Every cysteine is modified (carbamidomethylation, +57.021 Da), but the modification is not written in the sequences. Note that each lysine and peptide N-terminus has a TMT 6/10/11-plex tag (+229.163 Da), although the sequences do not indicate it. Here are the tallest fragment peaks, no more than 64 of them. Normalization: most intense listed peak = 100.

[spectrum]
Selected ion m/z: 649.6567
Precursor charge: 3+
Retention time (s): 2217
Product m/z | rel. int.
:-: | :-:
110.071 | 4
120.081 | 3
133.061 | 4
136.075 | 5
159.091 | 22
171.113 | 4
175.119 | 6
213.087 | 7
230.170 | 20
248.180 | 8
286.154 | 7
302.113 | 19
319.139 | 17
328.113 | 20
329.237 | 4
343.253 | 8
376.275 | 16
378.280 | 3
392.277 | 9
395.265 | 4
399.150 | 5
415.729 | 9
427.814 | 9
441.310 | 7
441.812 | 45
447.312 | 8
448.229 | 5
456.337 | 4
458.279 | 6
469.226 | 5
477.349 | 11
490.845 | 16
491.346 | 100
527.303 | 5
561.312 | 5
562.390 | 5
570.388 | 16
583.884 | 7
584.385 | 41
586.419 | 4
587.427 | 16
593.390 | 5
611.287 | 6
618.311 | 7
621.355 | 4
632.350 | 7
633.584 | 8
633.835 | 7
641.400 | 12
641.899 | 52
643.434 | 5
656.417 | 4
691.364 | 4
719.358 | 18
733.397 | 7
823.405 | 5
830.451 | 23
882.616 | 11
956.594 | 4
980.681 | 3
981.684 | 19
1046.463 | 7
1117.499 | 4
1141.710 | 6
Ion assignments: y1 at 175.119, y3 at 448.229, y4 at 561.312, y5 at 632.350, y6 at 733.397, y7 at 830.451, y7(2+) at 415.729, b1 at 329.237, b2 at 458.279, b3 at 618.311, b4 at 719.358, b7 at 1046.463, b8 at 1117.499, a4 at 691.364, imm W at 159.091, intact tag at 230.170
Peptide: VECTPDDAPTALSWR
Estimated confidence: 0.99
Formula: C81[13C]4H132N21[15N]O28S | Theoretical neutral mass: 1945.9407 Da | Cleavages seen: 11 of 14 | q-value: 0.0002 | Protein: Type VI secretion system ATPase TssH (clpV, A0A6P1ZHG3) | Residues: 905-919 | Species: Oceanidesulfovibrio marinus | Order not fixed by the main ion series: P5-D7, S13-W14

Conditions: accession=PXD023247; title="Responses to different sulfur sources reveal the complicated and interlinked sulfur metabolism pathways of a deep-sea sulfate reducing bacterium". Sampled organism(s): Oceanidesulfovibrio marinus. Sample conditions: run type: fraction series; strain: CS1; material: cells. Protein digestion was performed with trypsin. Instrument: Q Exactive Plus, HCD.